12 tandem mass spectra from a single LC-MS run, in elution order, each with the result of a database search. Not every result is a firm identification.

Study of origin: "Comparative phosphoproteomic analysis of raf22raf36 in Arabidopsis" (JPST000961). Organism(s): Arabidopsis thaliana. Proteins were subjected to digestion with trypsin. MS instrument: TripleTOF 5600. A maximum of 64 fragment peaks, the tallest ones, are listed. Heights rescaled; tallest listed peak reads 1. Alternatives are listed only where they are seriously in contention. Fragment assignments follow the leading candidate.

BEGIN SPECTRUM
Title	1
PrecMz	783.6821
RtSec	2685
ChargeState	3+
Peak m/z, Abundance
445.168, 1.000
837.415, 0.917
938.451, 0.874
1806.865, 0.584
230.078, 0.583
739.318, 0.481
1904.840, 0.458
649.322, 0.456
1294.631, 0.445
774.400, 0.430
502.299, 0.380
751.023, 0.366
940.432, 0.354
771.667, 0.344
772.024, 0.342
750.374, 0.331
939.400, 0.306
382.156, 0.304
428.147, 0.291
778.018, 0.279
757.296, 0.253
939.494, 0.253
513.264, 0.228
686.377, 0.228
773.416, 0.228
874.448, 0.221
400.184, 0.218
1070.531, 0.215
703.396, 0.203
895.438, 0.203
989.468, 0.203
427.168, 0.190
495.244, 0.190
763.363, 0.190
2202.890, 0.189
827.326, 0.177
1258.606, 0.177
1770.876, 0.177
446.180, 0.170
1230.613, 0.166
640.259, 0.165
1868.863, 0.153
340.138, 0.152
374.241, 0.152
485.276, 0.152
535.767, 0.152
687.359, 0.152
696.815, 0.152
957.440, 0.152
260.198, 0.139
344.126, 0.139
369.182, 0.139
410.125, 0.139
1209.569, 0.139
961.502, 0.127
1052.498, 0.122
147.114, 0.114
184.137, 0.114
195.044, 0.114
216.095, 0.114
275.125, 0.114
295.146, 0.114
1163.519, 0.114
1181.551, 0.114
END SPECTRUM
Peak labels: 147.114: y1, 260.198: y2, 374.241: y3, 502.299: y4, 649.322: y5, 750.374: y6, 837.415: y7, 938.451: y8, 640.259: y11^2, 696.815: y12^2, 1904.840: y17, 230.078: b2, 344.126: b3, 445.168: b4, 757.296: b7, 957.440: b9, 1070.531: b10, 2202.890: b20, 485.276: y4-NH3, 773.416: y7-CH4SO, 961.502: y9-CH4SO, 1181.551: y11-H3PO4, 1294.631: y12-H3PO4, 1806.865: y17-H3PO4, 428.147: b4-NH3, 827.326: b8-NH3, 939.400: b9-H2O, 1052.498: b10-H2O, 751.023: precursor-H3PO4^3, 778.018: precursor-NH3^3, 400.184: internal NTPS, 513.264: internal PSQSI
First choice: DNNTPSQSIISS(ph)STSTM(ox)QNLK
Posterior probability: 55%
Close rivals: DNNTPSQSIIS(ph)SSTSTM(ox)QNLK (confidence 25%); DNNTPSQSIISSS(ph)TSTM(ox)QNLK (confidence 20%)

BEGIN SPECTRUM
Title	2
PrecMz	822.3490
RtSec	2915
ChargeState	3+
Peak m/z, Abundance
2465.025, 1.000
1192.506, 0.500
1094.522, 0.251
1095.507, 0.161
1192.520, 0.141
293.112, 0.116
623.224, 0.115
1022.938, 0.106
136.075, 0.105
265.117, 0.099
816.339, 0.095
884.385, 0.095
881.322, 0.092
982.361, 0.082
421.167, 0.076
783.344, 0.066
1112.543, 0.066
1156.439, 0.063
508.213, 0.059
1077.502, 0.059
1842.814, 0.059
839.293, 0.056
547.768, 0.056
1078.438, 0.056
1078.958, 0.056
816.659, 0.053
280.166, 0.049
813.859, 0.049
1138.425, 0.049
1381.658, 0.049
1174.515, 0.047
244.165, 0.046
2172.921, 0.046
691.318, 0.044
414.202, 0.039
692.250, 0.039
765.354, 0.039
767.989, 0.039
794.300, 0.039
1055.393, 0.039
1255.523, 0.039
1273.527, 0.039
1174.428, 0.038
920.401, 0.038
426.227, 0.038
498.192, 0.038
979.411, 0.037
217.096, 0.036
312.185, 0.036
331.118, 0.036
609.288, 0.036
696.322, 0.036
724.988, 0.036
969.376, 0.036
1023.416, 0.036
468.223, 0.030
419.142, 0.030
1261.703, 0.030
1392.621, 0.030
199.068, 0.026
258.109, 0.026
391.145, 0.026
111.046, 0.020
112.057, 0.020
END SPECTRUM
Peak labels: 426.227: y3, 794.300: y6, 881.322: y7, 982.361: y8, 1192.506: y10, 1392.621: y12, 813.859: y14^2, 1842.814: y16, 979.411: y17^2, 1022.938: y18^2, 2172.921: y19, 767.989: y20^3, 293.112: b2, 421.167: b3, 508.213: b4, 623.224: b5, 839.293: b7, 1273.527: b11, 609.288: y5-H3PO4, 696.322: y6-H3PO4, 783.344: y7-H3PO4, 884.385: y8-H3PO4, 1078.438: y9-NH3, 1094.522: y10-H3PO4, 1174.515: y10-H2O, 547.768: y10-H3PO4^2, 1381.658: y13-H3PO4, 692.250: b6-H2O, 1055.393: b9-H2O, 1156.439: b10-H2O, 1255.523: b11-H2O, 265.117: a2, 816.339: precursor-H2O^3, 816.659: precursor-NH3^3, 2465.025: precursor, 258.109: internal EQ, 419.142: internal SDSE, 136.075: imm Y
First choice: YEQSDSEFSTVPLTSSNS(ph)NHR
Posterior probability: 85%
Close rivals: YEQSDSEFSTVPLTSS(ph)NSNHR (confidence 15%)
Bonds covered: 12 of 20

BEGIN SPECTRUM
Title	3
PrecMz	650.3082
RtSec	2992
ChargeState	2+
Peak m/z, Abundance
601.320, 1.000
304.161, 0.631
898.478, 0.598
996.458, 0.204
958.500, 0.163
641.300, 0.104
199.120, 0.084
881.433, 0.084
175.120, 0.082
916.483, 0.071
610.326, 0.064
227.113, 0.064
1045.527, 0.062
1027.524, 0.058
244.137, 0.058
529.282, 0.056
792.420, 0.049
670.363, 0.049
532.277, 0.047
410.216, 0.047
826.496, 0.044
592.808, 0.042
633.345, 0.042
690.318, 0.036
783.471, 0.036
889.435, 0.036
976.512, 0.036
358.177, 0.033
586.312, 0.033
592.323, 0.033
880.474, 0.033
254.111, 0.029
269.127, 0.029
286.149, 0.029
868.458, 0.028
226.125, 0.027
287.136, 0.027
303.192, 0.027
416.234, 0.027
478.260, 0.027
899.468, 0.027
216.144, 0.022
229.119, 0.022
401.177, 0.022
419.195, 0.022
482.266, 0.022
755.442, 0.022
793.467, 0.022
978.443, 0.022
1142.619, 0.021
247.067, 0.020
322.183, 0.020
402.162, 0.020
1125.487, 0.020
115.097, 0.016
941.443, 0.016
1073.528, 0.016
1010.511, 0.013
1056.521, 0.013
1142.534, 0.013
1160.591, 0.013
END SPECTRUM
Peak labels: 175.120: y1, 304.161: y2, 419.195: y3, 532.277: y4, 792.420: y6, 244.137: b2, 881.433: b7, 996.458: b8, 1125.487: b9, 286.149: y2-H2O, 287.136: y2-NH3, 401.177: y3-H2O, 402.162: y3-NH3, 958.500: y8-H3PO4, 1045.527: y9-H3PO4, 227.113: b2-NH3, 410.216: b4-H3PO4, 670.363: b6-H3PO4, 898.478: b8-H3PO4, 978.443: b8-H2O, 1027.524: b9-H3PO4, 216.144: a2, 601.320: precursor-H3PO4^2, 641.300: precursor-H2O^2, 229.119: internal LD
First choice: RSPS(ph)FILDER
Posterior probability: 55%
Close rivals: RS(ph)PSFILDER (confidence 40%)

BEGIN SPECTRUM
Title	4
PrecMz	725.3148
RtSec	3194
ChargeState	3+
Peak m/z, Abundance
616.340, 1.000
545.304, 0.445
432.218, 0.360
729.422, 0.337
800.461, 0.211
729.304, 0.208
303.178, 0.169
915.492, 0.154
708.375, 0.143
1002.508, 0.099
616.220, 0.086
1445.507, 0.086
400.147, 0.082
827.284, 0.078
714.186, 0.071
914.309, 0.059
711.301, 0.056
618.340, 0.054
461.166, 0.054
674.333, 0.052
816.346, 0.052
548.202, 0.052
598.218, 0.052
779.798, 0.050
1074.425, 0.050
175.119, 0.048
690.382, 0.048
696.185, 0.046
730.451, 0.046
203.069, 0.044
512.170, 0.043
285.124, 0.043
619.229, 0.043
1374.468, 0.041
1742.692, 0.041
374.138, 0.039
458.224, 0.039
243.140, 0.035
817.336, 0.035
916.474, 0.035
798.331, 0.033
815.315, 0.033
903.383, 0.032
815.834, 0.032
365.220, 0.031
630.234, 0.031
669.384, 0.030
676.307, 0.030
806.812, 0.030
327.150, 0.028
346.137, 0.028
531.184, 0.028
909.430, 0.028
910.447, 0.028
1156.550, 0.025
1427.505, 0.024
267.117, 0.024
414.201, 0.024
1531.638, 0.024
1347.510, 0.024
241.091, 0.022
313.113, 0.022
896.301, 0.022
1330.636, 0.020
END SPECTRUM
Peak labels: 175.119: y1, 303.178: y2, 432.218: y3, 545.304: y4, 616.340: y5, 729.422: y6, 365.220: y6^2, 800.461: y7, 915.492: y8, 1002.508: y9, 674.333: y13^2, 203.069: b2, 714.186: b6, 827.284: b7, 914.309: b8, 1374.468: b13, 1445.507: b14, 1742.692: b17, 1156.550: y11-NH3, 1330.636: y13-NH3, 400.147: b4-H3PO4, 616.220: b6-H3PO4, 696.185: b6-H2O, 729.304: b7-H3PO4, 816.346: b8-H3PO4, 896.301: b8-H2O, 903.383: b9-H3PO4, 1074.425: b11-H3PO4, 1347.510: b14-H3PO4, 1427.505: b14-H2O, 1531.638: b16-H3PO4, 346.137: internal SSGN, 458.224: internal QSEL
First choice: SDS(ph)QSELSSGNSDALAIEQR
Posterior probability: 65%
Close rivals: SDSQS(ph)ELSSGNSDALAIEQR (confidence 25%); S(ph)DSQSELSSGNSDALAIEQR (confidence 5%)

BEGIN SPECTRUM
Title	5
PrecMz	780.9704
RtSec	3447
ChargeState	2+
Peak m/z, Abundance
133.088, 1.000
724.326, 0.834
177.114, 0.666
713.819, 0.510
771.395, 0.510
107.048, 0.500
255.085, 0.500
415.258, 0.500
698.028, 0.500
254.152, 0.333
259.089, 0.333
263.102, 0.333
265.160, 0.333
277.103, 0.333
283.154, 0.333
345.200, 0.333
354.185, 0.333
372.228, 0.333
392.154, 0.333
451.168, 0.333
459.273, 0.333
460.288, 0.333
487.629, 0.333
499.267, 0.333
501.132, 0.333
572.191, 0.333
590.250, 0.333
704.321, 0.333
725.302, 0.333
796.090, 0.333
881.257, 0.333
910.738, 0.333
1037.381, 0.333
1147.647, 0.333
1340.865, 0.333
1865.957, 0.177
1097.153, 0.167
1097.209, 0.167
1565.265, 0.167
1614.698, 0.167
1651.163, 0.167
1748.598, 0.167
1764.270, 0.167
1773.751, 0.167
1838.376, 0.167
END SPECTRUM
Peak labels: none made
First choice: not identified

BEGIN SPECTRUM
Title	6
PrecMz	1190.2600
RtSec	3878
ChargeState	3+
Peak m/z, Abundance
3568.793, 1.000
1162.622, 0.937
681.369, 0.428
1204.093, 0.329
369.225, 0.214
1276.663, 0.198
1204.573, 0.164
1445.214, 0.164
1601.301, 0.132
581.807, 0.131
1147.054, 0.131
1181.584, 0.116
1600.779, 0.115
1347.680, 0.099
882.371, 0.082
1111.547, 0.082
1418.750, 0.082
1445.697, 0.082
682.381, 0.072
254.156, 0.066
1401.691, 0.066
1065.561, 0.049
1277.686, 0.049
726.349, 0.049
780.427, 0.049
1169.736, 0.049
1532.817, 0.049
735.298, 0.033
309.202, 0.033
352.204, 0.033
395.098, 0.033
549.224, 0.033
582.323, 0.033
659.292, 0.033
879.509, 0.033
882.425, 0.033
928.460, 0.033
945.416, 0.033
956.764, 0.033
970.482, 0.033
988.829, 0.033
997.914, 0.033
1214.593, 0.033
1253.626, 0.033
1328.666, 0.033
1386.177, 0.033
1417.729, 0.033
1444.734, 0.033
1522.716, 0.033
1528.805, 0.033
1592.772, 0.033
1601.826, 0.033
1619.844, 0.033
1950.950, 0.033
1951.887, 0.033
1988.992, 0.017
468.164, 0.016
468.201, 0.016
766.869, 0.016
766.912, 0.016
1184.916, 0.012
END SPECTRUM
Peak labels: 369.225: y3, 681.369: y6, 780.427: y7, 1065.561: y10, 1162.622: y11, 581.807: y11^2, 1276.663: y12, 1347.680: y13, 1418.750: y14, 1417.729: y27^2, 254.156: b2, 549.224: b4, 882.371: b7, 1522.716: b13, 1950.950: b17, 1111.547: b20^2, 1147.054: b21^2, 1204.093: b22^2, 1444.734: b27^2, 1600.779: b30^2, 352.204: y3-NH3, 1401.691: y14-NH3, 1601.826: y16-NH3, 970.482: b18-H3PO4^2, 1386.177: b26-H2O^2
First choice: RPS(ph)QSVFPISLDDLSDISLAANPPSTVPTNPPR
Posterior probability: 60%
Close rivals: RPSQS(ph)VFPISLDDLSDISLAANPPSTVPTNPPR (confidence 15%); RPSQSVFPIS(ph)LDDLSDISLAANPPSTVPTNPPR (confidence 10%)

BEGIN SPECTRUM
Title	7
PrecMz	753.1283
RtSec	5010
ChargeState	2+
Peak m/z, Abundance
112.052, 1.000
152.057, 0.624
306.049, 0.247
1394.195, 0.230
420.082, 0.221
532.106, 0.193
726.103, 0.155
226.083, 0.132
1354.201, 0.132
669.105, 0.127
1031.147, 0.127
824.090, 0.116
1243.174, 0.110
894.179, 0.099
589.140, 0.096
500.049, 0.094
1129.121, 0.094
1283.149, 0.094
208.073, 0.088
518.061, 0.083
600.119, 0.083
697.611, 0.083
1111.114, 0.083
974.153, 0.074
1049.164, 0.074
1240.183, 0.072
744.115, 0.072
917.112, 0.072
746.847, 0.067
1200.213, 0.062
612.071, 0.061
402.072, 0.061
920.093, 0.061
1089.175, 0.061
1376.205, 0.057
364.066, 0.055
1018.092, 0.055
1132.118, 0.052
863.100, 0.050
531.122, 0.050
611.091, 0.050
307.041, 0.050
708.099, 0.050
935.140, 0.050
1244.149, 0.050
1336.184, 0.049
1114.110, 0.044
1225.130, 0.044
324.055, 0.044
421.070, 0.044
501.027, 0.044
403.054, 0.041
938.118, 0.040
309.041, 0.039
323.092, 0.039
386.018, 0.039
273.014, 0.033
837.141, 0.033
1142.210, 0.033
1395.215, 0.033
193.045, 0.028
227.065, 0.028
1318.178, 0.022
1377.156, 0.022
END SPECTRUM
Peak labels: none made
First choice: no reliable match

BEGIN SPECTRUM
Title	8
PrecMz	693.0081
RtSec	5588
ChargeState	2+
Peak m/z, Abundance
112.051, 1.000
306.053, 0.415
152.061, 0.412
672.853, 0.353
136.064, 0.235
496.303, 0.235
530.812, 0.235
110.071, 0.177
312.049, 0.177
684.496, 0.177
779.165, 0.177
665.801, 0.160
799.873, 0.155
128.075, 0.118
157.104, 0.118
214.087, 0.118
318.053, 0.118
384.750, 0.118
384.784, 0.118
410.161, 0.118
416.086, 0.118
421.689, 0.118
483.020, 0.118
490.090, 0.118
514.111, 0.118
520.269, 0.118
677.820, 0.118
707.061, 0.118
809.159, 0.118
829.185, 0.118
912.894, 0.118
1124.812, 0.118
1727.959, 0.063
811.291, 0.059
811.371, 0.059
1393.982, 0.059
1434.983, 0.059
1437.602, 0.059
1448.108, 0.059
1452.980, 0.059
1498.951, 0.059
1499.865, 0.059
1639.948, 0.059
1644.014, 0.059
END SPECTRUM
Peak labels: none made
First choice: unknown

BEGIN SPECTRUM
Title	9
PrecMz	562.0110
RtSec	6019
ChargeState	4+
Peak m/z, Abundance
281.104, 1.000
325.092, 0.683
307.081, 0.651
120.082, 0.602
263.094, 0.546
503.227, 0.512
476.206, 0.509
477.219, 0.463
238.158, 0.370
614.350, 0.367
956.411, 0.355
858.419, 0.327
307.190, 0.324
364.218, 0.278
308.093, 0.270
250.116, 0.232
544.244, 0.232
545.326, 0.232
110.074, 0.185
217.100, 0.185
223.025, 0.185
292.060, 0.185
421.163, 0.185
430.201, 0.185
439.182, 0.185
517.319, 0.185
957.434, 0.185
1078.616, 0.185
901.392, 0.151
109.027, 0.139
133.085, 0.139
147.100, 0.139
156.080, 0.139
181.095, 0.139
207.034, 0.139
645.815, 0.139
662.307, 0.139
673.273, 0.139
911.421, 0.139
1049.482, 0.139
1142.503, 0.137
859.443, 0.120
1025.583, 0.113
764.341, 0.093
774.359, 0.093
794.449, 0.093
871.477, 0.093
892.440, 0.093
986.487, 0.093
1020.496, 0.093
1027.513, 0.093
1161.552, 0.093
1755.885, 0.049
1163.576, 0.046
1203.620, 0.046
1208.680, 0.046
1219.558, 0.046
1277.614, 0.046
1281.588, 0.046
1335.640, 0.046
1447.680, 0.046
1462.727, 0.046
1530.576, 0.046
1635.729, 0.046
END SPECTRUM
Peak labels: 545.326: y5, 956.411: y8, 1447.680: y12, 1049.482: y17^2, 911.421: b7, 1161.552: b9, 614.350: y6-H3PO4, 986.487: y9-H3PO4, 120.082: imm F
First choice: FDWDHPLHLQPM(ox)S(ph)PTTVK
Posterior probability: 90%
Close rivals: none in contention
Bonds covered: 6 of 17

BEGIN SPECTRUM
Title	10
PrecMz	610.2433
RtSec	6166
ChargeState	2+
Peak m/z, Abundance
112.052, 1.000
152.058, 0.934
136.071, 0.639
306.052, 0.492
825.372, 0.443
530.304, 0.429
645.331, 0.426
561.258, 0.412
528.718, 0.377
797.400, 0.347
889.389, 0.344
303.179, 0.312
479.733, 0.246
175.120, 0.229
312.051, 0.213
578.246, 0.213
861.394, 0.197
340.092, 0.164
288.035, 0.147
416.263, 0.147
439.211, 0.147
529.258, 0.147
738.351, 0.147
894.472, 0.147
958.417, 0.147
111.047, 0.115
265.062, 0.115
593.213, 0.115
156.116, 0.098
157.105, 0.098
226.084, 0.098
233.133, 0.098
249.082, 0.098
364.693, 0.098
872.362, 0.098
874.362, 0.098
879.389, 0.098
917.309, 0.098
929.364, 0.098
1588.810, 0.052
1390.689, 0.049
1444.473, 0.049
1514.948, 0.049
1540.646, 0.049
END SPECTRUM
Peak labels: 175.120: y1, 303.179: y2, 416.263: y3, 530.304: y4, 645.331: y5, 528.718: y8^2, 917.309: b7, 861.394: y7-H3PO4, 479.733: y8-H3PO4^2, 561.258: precursor-H3PO4^2, 578.246: precursor-CH4SO^2
First choice: YPS(ph)M(ox)DNIQR
Posterior probability: 98%
Close rivals: none in contention
Bonds covered: 6 of 8

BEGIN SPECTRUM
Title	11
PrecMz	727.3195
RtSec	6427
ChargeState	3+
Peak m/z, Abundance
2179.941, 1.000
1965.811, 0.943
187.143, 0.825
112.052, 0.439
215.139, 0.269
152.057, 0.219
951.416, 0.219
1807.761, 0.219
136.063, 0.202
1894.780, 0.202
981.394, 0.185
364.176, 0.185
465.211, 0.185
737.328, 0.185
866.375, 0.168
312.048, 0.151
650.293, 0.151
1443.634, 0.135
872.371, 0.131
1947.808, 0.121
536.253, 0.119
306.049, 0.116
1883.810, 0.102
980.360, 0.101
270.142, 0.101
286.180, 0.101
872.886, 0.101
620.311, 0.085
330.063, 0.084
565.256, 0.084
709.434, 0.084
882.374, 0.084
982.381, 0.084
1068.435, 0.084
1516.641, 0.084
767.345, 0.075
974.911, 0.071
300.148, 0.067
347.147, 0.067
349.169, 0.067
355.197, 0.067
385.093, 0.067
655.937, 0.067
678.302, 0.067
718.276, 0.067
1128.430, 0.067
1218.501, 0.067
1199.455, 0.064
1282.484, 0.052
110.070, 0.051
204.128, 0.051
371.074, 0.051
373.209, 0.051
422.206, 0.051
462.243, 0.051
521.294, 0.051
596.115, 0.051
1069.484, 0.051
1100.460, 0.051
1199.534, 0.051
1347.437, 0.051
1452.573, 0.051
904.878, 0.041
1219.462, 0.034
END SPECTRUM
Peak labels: 465.211: y4, 536.253: y5, 650.293: y6, 737.328: y7, 866.375: y8, 981.394: y9, 1128.430: y10, 1199.455: y11, 1807.761: y17, 1894.780: y18, 1965.811: y19, 215.139: b2, 286.180: b3, 373.209: b4, 1199.534: b12, 1443.634: b14, 1947.808: y19-H2O, 974.911: y19-NH3^2, 355.197: b4-H2O, 187.143: a2, 2179.941: precursor, 110.070: imm H
First choice: TIASPGHGIM(ox)AM(ox)DESNATC(cam)GK
Posterior probability: 99%
Close rivals: none in contention
Bonds covered: 11 of 20

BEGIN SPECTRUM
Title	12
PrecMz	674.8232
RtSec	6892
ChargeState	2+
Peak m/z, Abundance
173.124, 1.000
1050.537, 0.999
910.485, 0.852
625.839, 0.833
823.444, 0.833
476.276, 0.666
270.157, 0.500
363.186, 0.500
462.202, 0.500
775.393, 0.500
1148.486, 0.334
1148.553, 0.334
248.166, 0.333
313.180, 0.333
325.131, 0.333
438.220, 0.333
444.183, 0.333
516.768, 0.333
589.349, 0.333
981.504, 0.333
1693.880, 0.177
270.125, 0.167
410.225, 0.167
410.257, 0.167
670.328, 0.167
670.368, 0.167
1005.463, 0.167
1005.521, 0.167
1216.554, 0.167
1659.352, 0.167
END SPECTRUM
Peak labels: 363.186: y3, 476.276: y4, 589.349: y5, 823.444: y7, 910.485: y8, 981.504: y9, 1050.537: y10-H3PO4, 775.393: b8-H3PO4, 173.124: a2, 625.839: precursor-H3PO4^2
First choice: SLS(ph)ASSFLIDTK
Posterior probability: 55%
Close rivals: S(ph)LSASSFLIDTK (confidence 40%)